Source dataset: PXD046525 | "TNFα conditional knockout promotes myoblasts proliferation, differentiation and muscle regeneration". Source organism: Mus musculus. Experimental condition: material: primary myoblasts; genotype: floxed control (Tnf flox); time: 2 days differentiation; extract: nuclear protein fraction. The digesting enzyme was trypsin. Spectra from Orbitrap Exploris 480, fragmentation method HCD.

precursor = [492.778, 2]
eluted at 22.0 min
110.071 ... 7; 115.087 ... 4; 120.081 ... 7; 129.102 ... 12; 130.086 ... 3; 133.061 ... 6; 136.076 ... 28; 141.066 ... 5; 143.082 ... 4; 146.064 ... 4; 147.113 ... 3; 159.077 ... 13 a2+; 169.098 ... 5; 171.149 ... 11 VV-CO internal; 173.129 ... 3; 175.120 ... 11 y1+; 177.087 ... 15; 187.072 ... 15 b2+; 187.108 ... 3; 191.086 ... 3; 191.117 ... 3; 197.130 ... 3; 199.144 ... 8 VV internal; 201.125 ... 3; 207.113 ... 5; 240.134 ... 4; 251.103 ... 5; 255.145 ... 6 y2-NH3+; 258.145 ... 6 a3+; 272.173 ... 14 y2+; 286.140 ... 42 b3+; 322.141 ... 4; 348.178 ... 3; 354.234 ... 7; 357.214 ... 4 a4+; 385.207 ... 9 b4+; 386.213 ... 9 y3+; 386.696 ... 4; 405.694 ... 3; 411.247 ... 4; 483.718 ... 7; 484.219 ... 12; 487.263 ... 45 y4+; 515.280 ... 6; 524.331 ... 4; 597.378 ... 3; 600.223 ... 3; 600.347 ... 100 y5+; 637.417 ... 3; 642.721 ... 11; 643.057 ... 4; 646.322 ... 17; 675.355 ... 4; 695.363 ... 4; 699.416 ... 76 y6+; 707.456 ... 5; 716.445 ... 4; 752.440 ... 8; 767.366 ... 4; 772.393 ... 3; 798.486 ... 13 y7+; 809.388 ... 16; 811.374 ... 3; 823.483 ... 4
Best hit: ADVVLTNPR
P(correct): 0.99
Next best: none in contention
Molecular formula: C42H73N13O14
Bonds covered: 7 of 8
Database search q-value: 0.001
Organism: Mus musculus